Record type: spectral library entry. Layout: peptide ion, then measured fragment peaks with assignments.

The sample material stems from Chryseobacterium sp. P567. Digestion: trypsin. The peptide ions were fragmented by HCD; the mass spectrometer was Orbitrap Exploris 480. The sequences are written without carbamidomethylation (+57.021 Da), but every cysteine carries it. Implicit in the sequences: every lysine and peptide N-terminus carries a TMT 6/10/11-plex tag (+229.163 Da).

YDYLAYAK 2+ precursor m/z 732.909
{120.080, 29}
{136.075, 211} "imm(Y)"
{145.300, 27}
{147.113, 241}
{155.081, 44}
{157.133, 32}
{159.091, 24}
{173.149, 37}
{175.156, 45}
{176.159, 49}
{185.128, 24}
{186.152, 24}
{188.159, 76}
{200.139, 54}
{202.077, 175}
{218.150, 273}
{229.167, 22}
{230.170, 999} "tag ion"
{231.097, 22}
{241.082, 50}
{243.133, 50}
{258.108, 44}
{259.092, 49}
{262.150, 31}
{273.212, 43}
{301.206, 84}
{305.113, 20}
{318.143, 27}
{329.181, 112}
{338.204, 82}
{347.192, 67}
{365.238, 122} "a1+"
{376.275, 412} "y1+"
{393.233, 167} "b1+"
{402.726, 152}
{403.227, 191}
{410.259, 24}
{420.280, 25}
{436.274, 43}
{438.244, 45}
{438.745, 95}
{447.312, 311} "y2+"
{448.276, 154}
{458.224, 58}
{463.219, 29} "internal DYLA"
{472.307, 91}
{473.325, 22}
{475.343, 33}
{476.234, 68}
{489.358, 21}
{490.318, 62}
{508.259, 739} "b2+"
{519.347, 30}
{547.343, 228}
{589.319, 30}
{605.344, 60}
{610.375, 315} "y3+"
{617.417, 42}
{643.328, 111} "a3+"
{647.404, 24}
{671.323, 407} "b3+"
{675.401, 199}
{681.412, 437} "y4+"
{704.412, 84}
{715.384, 22}
{721.370, 26}
{723.903, 74} "prec-H2O++"
{756.411, 98} "a4+"
{776.449, 31}
{784.406, 400} "b4+"
{789.442, 26}
{794.495, 179} "y5+"
{804.443, 273}
{817.497, 47}
{819.472, 33}
{827.446, 38} "a5+"
{847.483, 36}
{855.442, 478} "b5+"
{875.480, 420}
{876.483, 458}
{952.503, 26}
{957.559, 300} "y6+"
{961.569, 27}
{988.565, 85}
{989.566, 132}
{990.508, 78} "a6+"
{1018.506, 251} "b6+"
{1072.585, 198} "y7+"
{1089.542, 135} "b7+"
{1107.552, 50}
{1117.603, 68}
{1118.609, 146}
{1235.647, 127}
{1246.653, 34}
{1247.652, 84}
{1289.671, 30}
{1306.685, 259}
{1307.686, 530}
{1310.693, 187}
{1318.680, 21}
Confidence: confident, 99%

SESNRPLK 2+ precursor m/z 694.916
{136.746, 11}
{136.857, 28}
{136.968, 11}
{155.126, 16}
{158.129, 22}
{158.137, 23}
{159.133, 31}
{173.149, 12}
{175.156, 17}
{176.160, 28}
{188.159, 15}
{202.078, 102}
{230.170, 193} "tag ion"
{289.207, 13} "a1+"
{317.202, 30} "b1+"
{376.276, 85} "y1+"
{402.215, 15} "b5++"
{418.251, 12} "a2+"
{428.783, 12} "y5++"
{446.245, 46} "b2+"
{472.298, 87} "y6++"
{489.360, 11} "y2+"
{493.285, 37}
{507.282, 30} "b7++"
{516.287, 121}
{533.279, 16} "b3+"
{586.412, 185} "y3+"
{607.339, 25}
{607.842, 26}
{615.855, 20}
{616.353, 61}
{647.321, 24} "b4+"
{664.346, 13}
{664.900, 71}
{670.902, 16}
{673.906, 105}
{676.904, 12}
{677.398, 38}
{677.893, 38}
{679.911, 50}
{685.911, 186} "prec-H2O++"
{686.404, 999} "prec-NH3++"
{725.486, 11} "y4-NH3+"
{742.513, 11} "y4+"
{758.400, 10}
{761.398, 65}
{775.425, 13} "a5+"
{786.391, 31} "b5-NH3+"
{803.419, 88} "b5+"
{839.529, 12} "y5-NH3+"
{926.558, 20} "y6-NH3+"
{943.587, 54} "y6+"
{985.560, 18} "a7+"
{996.527, 12} "b7-NH3+"
{1013.557, 36} "b7+"
{1014.540, 17}
{1031.569, 50}
{1072.629, 26} "y7+"
{1142.645, 22}
{1159.660, 93}
{1171.667, 12}
{1189.676, 10}
{1196.657, 14}
{1213.678, 73}
{1214.675, 121}
{1230.700, 250}
{1231.700, 622}
{1234.707, 155}
{1260.699, 13}
Confidence: confident, 99%

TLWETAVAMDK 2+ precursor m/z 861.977
{110.071, 38}
{120.081, 78}
{136.076, 53}
{159.091, 80} "imm(W)"
{173.149, 50}
{175.156, 86}
{188.160, 82}
{202.078, 355}
{216.098, 27}
{229.167, 48}
{230.170, 999} "tag ion"
{248.181, 51}
{273.212, 118}
{287.192, 41}
{300.204, 35}
{301.207, 269}
{303.223, 69} "a1+"
{309.127, 64}
{330.271, 30}
{331.218, 302} "b1+"
{337.121, 39}
{357.176, 27}
{375.273, 32}
{376.276, 850} "y1+"
{386.296, 65}
{414.291, 157}
{416.307, 79} "a2+"
{426.291, 32} "b2-H2O+"
{444.302, 309} "b2+"
{475.344, 67}
{477.324, 154}
{489.359, 38}
{491.302, 112} "y2+"
{515.339, 28}
{533.276, 31}
{542.329, 29}
{543.333, 161}
{546.383, 32}
{571.365, 45}
{589.429, 45}
{602.386, 63} "a3+"
{622.342, 113} "y3+"
{629.384, 43}
{630.381, 148} "b3+"
{640.387, 192}
{643.361, 32}
{656.373, 43}
{657.376, 340}
{673.372, 27}
{693.380, 202} "y4+"
{699.424, 102}
{731.428, 37} "a4+"
{742.467, 110}
{759.424, 164} "b4+"
{769.428, 152}
{770.461, 235}
{792.449, 102} "y5+"
{815.480, 32}
{816.446, 27}
{834.491, 42}
{840.467, 56}
{844.515, 59}
{853.472, 109} "prec-NH3++"
{904.512, 30}
{913.497, 40} "b6-H2O+"
{931.509, 138} "b6+"
{936.459, 34}
{954.505, 36}
{955.507, 265}
{956.537, 127}
{964.533, 101} "y7+"
{965.536, 115} "y7+ iso1"
{1030.575, 105} "b7+"
{1031.578, 119} "b7+ iso1"
{1068.589, 87}
{1085.584, 179}
{1093.572, 81} "y8+"
{1094.577, 100} "y8+ iso1"
{1101.605, 68} "b8+"
{1102.609, 76} "b8+ iso1"
{1182.636, 96}
{1233.659, 35}
{1235.604, 31}
{1248.649, 71}
{1279.660, 43} "y9+"
{1280.660, 129}
{1311.678, 114}
{1347.674, 44} "b10+"
{1348.682, 117}
{1366.694, 29}
{1392.734, 32} "y10+"
{1393.739, 68}
{1424.754, 83}
{1494.786, 61}
{1495.800, 73}
{1548.812, 41}
{1549.818, 58}
{1565.826, 135}
{1566.829, 416}
{1567.833, 442}
Confidence: confident, 99%

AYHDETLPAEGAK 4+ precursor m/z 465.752
{110.071, 119} "imm(H)"
{116.071, 19}
{136.076, 15} "imm(Y)"
{141.066, 17}
{141.102, 126} "internal PA-CO"
{169.061, 32} "internal EG-H2O"
{169.097, 142} "internal PA"
{175.119, 22}
{187.071, 18} "internal EG"
{201.087, 16} "internal AE"
{202.078, 83}
{212.103, 16}
{213.087, 13}
{224.160, 116} "y2++"
{225.098, 23}
{230.170, 174} "tag ion"
{245.077, 13} "internal DE"
{246.156, 13}
{249.132, 42}
{252.671, 19} "y3++"
{258.108, 15} "internal AEG"
{270.145, 13}
{282.179, 14} "internal LPA"
{287.171, 62}
{292.648, 44}
{295.165, 15}
{298.140, 71} "internal PAE"
{301.168, 93} "b3++"
{301.206, 26} "b1+"
{313.244, 15}
{322.690, 33}
{328.114, 37} "internal DET-H2O"
{330.271, 14}
{331.254, 15}
{346.124, 22} "internal DET"
{349.191, 19}
{355.161, 46} "internal PAEG"
{355.231, 19}
{358.682, 341} "b4++"
{359.248, 15} "y1-NH3+"
{360.199, 39}
{375.273, 36}
{376.276, 999} "y1+"
{386.259, 18}
{409.206, 115}
{414.199, 14} "b5-H2O++"
{422.703, 16}
{423.203, 490} "b5++"
{436.276, 13} "a2+"
{442.710, 16}
{447.313, 276} "y2+"
{450.724, 66}
{451.713, 179}
{455.716, 80}
{459.729, 64}
{473.226, 29}
{473.727, 853} "b6++"
{485.253, 13}
{494.259, 46}
{497.258, 65}
{500.286, 14}
{501.287, 283}
{503.331, 28}
{504.334, 660} "y3+"
{507.266, 98}
{508.256, 40}
{512.259, 21}
{516.271, 124}
{521.263, 243} "b7-H2O++"
{530.269, 243} "b7++"
{556.781, 16}
{566.279, 14}
{569.789, 17} "b8-H2O++"
{573.336, 24} "a3+"
{578.795, 36} "b8++"
{584.289, 236}
{600.356, 257}
{601.325, 114} "b3+"
{614.313, 27} "b9++"
{615.366, 166} "y4-H2O+"
{633.376, 161} "y4+"
{668.393, 25}
{671.429, 23}
{679.363, 13}
{697.373, 159}
{698.367, 16}
{699.424, 154}
{704.414, 49} "y5+"
{716.355, 98} "b4+"
{796.442, 26}
{845.398, 61} "b5+"
{862.425, 19}
{902.420, 26}
{918.452, 20} "a6+"
{928.434, 63} "b6-H2O+"
{946.445, 100} "b6+"
{1015.503, 16}
{1031.535, 33} "a7+"
{1041.520, 40} "b7-H2O+"
{1059.530, 84} "b7+"
Confidence: confident, 99%

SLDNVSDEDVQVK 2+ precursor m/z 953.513
{133.952, 27}
{155.126, 33}
{156.123, 23}
{173.149, 130}
{175.156, 66}
{186.153, 55}
{188.160, 40}
{202.077, 88}
{230.170, 974} "tag ion"
{245.077, 22} "internal DE"
{248.180, 30}
{289.207, 105} "a1+"
{313.244, 22}
{317.202, 393} "b1+"
{376.275, 869} "y1+"
{402.291, 107} "a2+"
{412.276, 25} "b2-H2O+"
{430.286, 222} "b2+"
{447.135, 41} "internal SDED"
{447.312, 67}
{448.290, 24}
{473.329, 37}
{475.344, 416} "y2+"
{545.313, 999} "b3+"
{546.204, 27}
{562.338, 30}
{585.390, 24} "y3-H2O+"
{586.375, 64} "y3-NH3+"
{603.402, 346} "y3+"
{631.361, 41} "a4+"
{659.355, 450} "b4+"
{702.470, 574} "y4+"
{730.429, 198} "a5+"
{758.423, 363} "b5+"
{817.498, 119} "y5+"
{845.455, 101} "b6+"
{863.474, 27}
{875.953, 22}
{876.455, 27}
{928.527, 40} "y6-H2O+"
{931.011, 37}
{931.501, 27}
{936.002, 22}
{936.495, 69}
{939.001, 28}
{942.471, 24} "b7-H2O+"
{943.470, 35}
{944.497, 39} "prec-H2O++"
{945.006, 543} "prec-NH3++"
{946.540, 236} "y6+"
{947.542, 242} "y6+ iso1"
{960.482, 351} "b7+"
{1061.565, 101} "y7+"
{1062.566, 109} "y7+ iso1"
{1089.524, 96} "b8+"
{1090.528, 125} "b8+ iso1"
{1131.601, 28}
{1132.578, 27}
{1133.559, 22}
{1148.599, 276} "y8+"
{1149.602, 365} "y8+ iso1"
{1186.540, 30} "b9-H2O+"
{1187.537, 68}
{1188.525, 38}
{1204.552, 443} "b9+"
{1205.555, 599} "b9+ iso1"
{1247.669, 60} "y9+"
{1248.671, 97}
{1276.629, 28}
{1286.617, 22}
{1303.621, 134} "b10+"
{1304.623, 213} "b10+ iso1"
{1321.647, 34}
{1344.697, 43}
{1345.687, 45}
{1361.709, 171} "y10+"
{1362.712, 344}
{1403.680, 22} "a11+"
{1404.684, 33} "a11+ iso1"
{1414.667, 29}
{1431.680, 133} "b11+"
{1432.681, 290}
{1476.734, 53} "y11+"
{1477.740, 144}
{1503.760, 29}
{1530.748, 67} "b12+"
{1531.749, 188}
{1532.731, 32}
{1549.765, 36}
{1589.830, 21} "y12+"
{1590.820, 87}
{1659.849, 21}
{1676.851, 28}
{1677.852, 134}
{1731.874, 32}
{1732.874, 69}
{1734.878, 123}
{1748.891, 75}
{1749.891, 157}
{1750.892, 364}
Confidence: confident, 99%